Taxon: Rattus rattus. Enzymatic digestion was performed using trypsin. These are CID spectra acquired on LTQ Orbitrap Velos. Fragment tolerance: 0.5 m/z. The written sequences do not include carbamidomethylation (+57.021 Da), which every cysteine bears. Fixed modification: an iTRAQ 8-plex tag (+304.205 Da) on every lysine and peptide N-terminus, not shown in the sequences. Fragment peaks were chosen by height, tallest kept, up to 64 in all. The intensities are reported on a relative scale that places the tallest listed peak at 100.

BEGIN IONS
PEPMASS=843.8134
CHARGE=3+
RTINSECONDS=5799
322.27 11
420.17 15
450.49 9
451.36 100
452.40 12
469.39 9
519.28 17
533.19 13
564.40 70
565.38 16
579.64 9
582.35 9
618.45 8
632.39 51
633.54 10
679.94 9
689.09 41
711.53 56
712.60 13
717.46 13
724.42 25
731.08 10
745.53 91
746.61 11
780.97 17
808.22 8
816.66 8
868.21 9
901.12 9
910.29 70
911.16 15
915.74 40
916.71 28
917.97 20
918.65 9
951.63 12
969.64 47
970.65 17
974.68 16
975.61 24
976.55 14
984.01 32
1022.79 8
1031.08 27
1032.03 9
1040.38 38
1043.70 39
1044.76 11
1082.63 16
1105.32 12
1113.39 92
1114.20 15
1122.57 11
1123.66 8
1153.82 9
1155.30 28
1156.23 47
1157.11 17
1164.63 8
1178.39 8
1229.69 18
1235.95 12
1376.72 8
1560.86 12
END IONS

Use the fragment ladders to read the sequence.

The neutral mass is 2528.418 Da for the 3+ precursor at m/z 843.8134.

The y ions, taken from the C-terminus, build up from water plus a proton (19.018):
y1 451.36: +432.34 = K(+304.21)
y2 564.40: +113.04 = L/I
y3 711.53: +147.13 = F
y5 969.64: +258.11 = a mass that would fit E + E
y6 1082.63: +112.99 = L/I
y7 1153.82: +71.19 = A
The gap from the last y ion to the whole peptide (MH+) is 1375.61, which corresponds to an unread stretch

The b-ion series, read from the N-terminus, with a start of 1.007 (one proton):
b1 420.17: +419.16 = D with the terminal +304.21
b2 519.28: +99.11 = V
b3 632.39: +113.11 = L/I
b4 745.53: +113.14 = L/I
b6 915.74: +170.21 = possibly A + V, or G + L/I (order not shown)
b7 1043.70: +127.96 = Q
b(n) 1229.69: +185.99 = possibly W, or A + D, or E + G, or S + V (order not shown)
b(n) 1376.72: +147.03 = a mass that would fit F, or M(+15.99)
b(n) 1560.86: +184.14 = possibly A + L/I, or P + S (order not shown)

Together the steps give DVLL(170.21 Da)Q(185.99 Da)(147.03 Da)AL(258.11 Da)FLK, with each open stretch written as its mass. I and L are not distinguished.

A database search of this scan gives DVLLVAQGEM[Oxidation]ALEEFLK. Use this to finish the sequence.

VA weighs 170.106, for the gap of 170.21.
GE weighs 186.064, for the gap of 185.99.
M[Oxidation] weighs 147.035, for the gap of 147.03.
EE weighs 258.085, for the gap of 258.11.
Total: 2528.402 Da calculated, 2528.418 Da from the precursor.

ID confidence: 90%
Peak identities: 451.36 = y1+ | 564.40 = y2+ | 711.53 = y3+ | 969.64 = y5+ | 1082.63 = y6+ | 1153.82 = y7+ | 808.22 = y11++ | 420.17 = b1+ | 519.28 = b2+ | 632.39 = b3+ | 745.53 = b4+ | 915.74 = b6+ | 1043.70 = b7+ | 1229.69 = b9+ | 1376.72 = b10+ | 689.09 = b10++ | 724.42 = b11++ | 1560.86 = b12+ | 780.97 = b12++ | 910.29 = b14++ | 1040.38 = b16++ | 951.63 = y5-H2O+ | 679.94 = b10-H2O++ | 901.12 = b14-H2O++ | 974.68 = b15-H2O++ | 1031.08 = b16-H2O++ | 816.66 = a5+ | 452.40 = y1+ iso1 | 565.38 = y2+ iso1 | 633.54 = b3+ iso1 | 712.60 = y3+ iso1 | 746.61 = b4+ iso1 | 916.71 = b6+ iso1 | 970.65 = y5+ iso1 | 1044.76 = b7+ iso1